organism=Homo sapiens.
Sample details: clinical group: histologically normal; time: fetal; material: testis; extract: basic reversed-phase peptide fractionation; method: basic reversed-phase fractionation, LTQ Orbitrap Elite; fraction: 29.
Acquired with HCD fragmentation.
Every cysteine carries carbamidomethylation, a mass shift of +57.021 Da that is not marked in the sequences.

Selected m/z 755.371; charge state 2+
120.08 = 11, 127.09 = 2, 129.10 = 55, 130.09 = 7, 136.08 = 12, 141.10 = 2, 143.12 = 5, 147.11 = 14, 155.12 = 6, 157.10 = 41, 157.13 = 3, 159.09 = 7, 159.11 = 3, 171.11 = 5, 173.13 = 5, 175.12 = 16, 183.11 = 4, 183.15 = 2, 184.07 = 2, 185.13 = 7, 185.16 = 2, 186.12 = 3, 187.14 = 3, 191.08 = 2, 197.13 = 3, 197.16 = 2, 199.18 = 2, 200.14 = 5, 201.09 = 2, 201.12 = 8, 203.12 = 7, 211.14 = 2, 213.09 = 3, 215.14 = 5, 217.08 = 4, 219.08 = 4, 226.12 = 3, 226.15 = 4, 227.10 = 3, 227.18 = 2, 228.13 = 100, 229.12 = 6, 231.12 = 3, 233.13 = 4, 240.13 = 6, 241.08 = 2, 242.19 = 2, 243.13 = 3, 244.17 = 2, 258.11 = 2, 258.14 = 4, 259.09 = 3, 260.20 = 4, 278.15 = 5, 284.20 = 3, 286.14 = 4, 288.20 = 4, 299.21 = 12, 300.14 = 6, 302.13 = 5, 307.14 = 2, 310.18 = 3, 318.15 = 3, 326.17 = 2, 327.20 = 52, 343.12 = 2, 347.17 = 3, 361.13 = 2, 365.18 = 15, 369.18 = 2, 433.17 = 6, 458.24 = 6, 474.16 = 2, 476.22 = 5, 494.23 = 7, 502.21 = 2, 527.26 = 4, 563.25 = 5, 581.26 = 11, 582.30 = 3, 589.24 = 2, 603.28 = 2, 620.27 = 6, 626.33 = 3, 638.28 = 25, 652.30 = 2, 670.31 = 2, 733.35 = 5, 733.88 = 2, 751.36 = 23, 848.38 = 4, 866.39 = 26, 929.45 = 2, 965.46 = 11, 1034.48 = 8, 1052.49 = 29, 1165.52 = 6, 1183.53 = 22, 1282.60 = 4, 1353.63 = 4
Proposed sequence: (+43.01)-LAVMSVDLGSESMK, probability 0.99
Modifications: carbamylation on the N-terminus
Molecular formula: C62H108N16O23S2
Bonds covered: 13 of 13
Organism: Homo sapiens
Order not fixed by the main ion series: none
Matched peaks: 147.11 [y1], 278.15 [y2], 365.18 [y3], 494.23 [y4], 581.26 [y5], 638.28 [y6], 751.36 [y7], 866.39 [y8], 965.46 [y9], 1052.49 [y10], 1183.53 [y11], 1282.60 [y12], 1353.63 [y13], 157.10 [b1], 228.13 [b2], 327.20 [b3], 458.24 [b4], 130.09 [y1-NH3], 347.17 [y3-H2O], 476.22 [y4-H2O], 563.25 [y5-H2O], 620.27 [y6-H2O], 733.35 [y7-H2O], 848.38 [y8-H2O], 1034.48 [y10-H2O], 1165.52 [y11-H2O], 527.26 [b5-H2O], 626.33 [b6-H2O], 129.10 [a1], 200.14 [a2], 299.21 [a3], 143.12 [internal AV-CO], 171.11 [internal AV], 191.08 [internal MS-CO], 201.12 [internal DL-CO], 203.12 [internal VM-CO], 217.08 [internal SE], 219.08 [internal MS], 229.12 [internal DL], 231.12 [internal VM], 240.13 [internal LGS-H2O], 258.14 [internal LGS], 286.14 [internal DLG], 300.14 [internal VMS-H2O], 302.13 [internal SVD], 318.15 [internal VMS], 361.13 [internal GSES], 433.17 [internal MSVD]